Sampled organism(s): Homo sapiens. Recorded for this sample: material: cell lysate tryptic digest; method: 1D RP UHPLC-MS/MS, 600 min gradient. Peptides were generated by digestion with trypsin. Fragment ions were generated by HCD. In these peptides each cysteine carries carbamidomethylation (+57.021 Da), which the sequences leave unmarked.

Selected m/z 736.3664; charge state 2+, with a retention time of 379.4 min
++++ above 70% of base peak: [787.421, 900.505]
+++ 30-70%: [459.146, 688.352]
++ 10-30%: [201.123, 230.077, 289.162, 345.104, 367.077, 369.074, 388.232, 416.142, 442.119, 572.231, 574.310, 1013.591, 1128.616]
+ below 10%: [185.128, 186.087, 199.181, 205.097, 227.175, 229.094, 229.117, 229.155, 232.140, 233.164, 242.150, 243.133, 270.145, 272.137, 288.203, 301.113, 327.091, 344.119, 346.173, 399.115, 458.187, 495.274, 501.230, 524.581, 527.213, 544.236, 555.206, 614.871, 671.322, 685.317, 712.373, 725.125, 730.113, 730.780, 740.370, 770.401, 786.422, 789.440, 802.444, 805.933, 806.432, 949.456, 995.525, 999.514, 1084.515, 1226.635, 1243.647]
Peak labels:
internal II-CO 199.181
internal DI-CO 201.123
internal II 227.175
b2+ 229.094
internal DI 229.117
internal ND 230.077
y2-NH3+ 272.137
y2+ 289.162
b3-NH3+ 327.091
b3+ 344.119
internal NDD 345.104
y3+ 388.232
b4-NH3+ 442.119
internal NDDI 458.187
b4+ 459.146
a5+ 544.236
b5-NH3+ 555.206
b5+ 572.231
y4+ 574.310
y5-NH3+ 671.322
b6+ 685.317
y5+ 688.352
y6-NH3+ 770.401
y6+ 787.421
y7+ 900.505
y8+ 1013.591
b9+ 1084.515
y9+ 1128.616
y10+ 1243.647
Candidate: (+43.01)-ANDDIIVNWVNR 99%
Mods: carbamylation on the N-terminus
Molecular formula: C63H98N20O21
Precursor error: -2.2 ppm
Matched intensity: 76%
Source protein: Plastin-3 (PLS3, P13797)
Taxon: Homo sapiens
Residues the ladder does not order: A1-N2, N11-R12